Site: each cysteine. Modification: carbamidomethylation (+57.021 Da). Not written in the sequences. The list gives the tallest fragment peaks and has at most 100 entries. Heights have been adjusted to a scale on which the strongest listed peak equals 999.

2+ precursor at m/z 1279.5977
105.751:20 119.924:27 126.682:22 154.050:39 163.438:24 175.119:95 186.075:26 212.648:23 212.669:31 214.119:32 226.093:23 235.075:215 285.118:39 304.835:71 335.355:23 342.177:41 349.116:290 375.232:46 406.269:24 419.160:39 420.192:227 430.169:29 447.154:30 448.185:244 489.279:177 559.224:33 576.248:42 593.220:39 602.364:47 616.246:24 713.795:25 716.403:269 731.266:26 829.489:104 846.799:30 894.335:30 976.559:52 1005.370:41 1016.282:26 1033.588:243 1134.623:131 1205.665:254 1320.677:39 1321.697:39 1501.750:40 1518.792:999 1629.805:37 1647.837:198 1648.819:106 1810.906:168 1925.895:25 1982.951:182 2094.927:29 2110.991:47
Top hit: SM(ox)NVQGDYEPTDATGFININSLR
Conf.: 99%
Modifications: oxidation on M2
Molecular formula: C108H168N30O40S
Monoisotopic mass: 2557.1755 Da
Share of listed intensity explained: 85%
Backbone bonds with an ion: 19 of 22
Protein's organism: Homo sapiens
Precursor neutral mass: 2557.181 Da
Order taken from the database: S1-M2, P10-T11, S21-L22
What each peak is: 175.119: y1 +R, 375.232: y3 +SL, 489.279: y4 +N, 602.364: y5 +I, 716.403: y6 +N, 829.489: y7 +I, 976.559: y8 +F, 1033.588: y9 +G, 1134.623: y10 +T, 1205.665: y11 +A, 1320.677: y12 +D, 1518.792: y14 +PT, 1647.837: y15 +E, 1810.906: y16 +Y, 1925.895: y17 +D, 1982.951: y18 +G, 2110.991: y19 +Q, 235.075: b2 +SM(ox), 349.116: b3 +N, 448.185: b4 +V, 576.248: b5 +Q, 1501.750: y14-NH3, 1629.805: y15-H2O, 285.118: b3-CH4SO, 430.169: b4-H2O, 559.224: b5-NH3, 616.246: b6-NH3, 731.266: b7-NH3, 894.335: b8-NH3, 420.192: a4, 214.119: internal NV, 342.177: internal NVQ

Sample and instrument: Origin (species): Homo sapiens. Sample details: material: liver tissue; method: LC-MS/MS, Q Exactive HF. Fragmentation was done with HCD.